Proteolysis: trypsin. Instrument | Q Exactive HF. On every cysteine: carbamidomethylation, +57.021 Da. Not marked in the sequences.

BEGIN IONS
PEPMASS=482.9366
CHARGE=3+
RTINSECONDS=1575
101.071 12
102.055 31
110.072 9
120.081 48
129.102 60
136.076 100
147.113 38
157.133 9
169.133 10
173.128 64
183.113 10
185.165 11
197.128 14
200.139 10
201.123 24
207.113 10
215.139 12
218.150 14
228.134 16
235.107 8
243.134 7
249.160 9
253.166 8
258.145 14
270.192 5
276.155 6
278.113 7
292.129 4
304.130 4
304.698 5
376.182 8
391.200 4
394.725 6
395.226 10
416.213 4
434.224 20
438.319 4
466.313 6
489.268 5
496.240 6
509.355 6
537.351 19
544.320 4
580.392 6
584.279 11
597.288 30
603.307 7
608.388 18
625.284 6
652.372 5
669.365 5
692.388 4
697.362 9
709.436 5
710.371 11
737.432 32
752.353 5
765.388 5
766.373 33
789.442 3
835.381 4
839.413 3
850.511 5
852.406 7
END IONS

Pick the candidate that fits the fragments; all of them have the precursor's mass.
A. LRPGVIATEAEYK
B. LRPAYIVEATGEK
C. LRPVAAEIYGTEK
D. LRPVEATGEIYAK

LRPVAAEIYGTEK, option C. Ion types: b and y; matched: 2 for A, 4 for B, 13 for C and 4 for D.

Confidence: 0.99
Peak assignments: 136.08: Y immonium | 129.10: y1-H2O+ | 147.11: y1+ | 737.43: b7+ | 102.06: E immonium | 597.29: y5+ | 434.22: y4+ | 537.35: b5+ | 608.39: b6+ | 258.15: y2-H2O+ | 710.37: y6+ | 253.17: b2-NH3+ | 580.39: a6+ | 276.16: y2+ | 509.36: a5+ | 466.31: b4+ | 709.44: a7+ | 850.51: b8+ | 304.70: b6++ | 270.19: b2+ | 438.32: a4+ | 416.21: y4-H2O+ | 839.41: y7+